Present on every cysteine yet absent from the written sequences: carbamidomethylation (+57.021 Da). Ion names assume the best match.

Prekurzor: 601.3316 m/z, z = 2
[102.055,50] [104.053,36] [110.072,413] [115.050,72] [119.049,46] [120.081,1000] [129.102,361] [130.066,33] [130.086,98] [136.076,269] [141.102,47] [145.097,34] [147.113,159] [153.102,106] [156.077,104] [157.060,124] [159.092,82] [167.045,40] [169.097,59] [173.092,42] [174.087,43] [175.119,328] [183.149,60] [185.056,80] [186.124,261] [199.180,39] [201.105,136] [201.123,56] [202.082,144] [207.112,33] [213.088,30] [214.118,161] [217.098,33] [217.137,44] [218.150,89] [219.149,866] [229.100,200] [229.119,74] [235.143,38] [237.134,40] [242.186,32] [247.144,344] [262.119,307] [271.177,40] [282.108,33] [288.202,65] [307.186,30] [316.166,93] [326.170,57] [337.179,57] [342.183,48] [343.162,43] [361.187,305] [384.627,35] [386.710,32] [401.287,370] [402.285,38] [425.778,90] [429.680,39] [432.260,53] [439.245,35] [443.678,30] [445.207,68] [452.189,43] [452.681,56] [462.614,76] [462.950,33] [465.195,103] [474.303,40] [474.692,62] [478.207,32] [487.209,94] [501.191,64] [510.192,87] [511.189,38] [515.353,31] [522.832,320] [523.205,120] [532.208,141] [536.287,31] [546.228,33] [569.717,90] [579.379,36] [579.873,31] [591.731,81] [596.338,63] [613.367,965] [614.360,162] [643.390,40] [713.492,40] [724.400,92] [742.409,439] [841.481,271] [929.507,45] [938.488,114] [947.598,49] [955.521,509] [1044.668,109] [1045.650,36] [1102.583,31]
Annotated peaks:
175.119 → y1 +R
288.202 → y2 +I
401.287 → y3 +L
613.367 → y5 +PD
307.186 → y5++
742.409 → y6 +E
841.481 → y7 +V
955.521 → y8 +N
1102.583 → y9 +F
247.144 → b2 +VF
361.187 → b3 +N
271.177 → y2-NH3
596.338 → y5-NH3
724.400 → y6-H2O
938.488 → y8-NH3
219.149 → a2
186.124 → int NV-CO
201.123 → int VE-CO
213.088 → int PD
214.118 → int NV
229.119 → int VE
262.119 → int FN
326.170 → int VEP
343.162 → int NVE
102.055 → immonium E
120.081 → immonium F
Assignment: VFNVEPDLIR (99%)
Modifications: none
Elemental formula: C55H88N14O16
Monoisotopic mass: 1200.6503 Da
Error: -1.4 ppm
Matched intensity: 54%
Cleavages seen: 8 of 9

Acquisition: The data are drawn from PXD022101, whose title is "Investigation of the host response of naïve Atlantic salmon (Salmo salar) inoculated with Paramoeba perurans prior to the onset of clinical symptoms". The sample was obtained from Salmo salar. Sample details: material: blood serum. Protein cleavage by trypsin. The mass spectrometer used was Q Exactive, with HCD as the fragmentation method.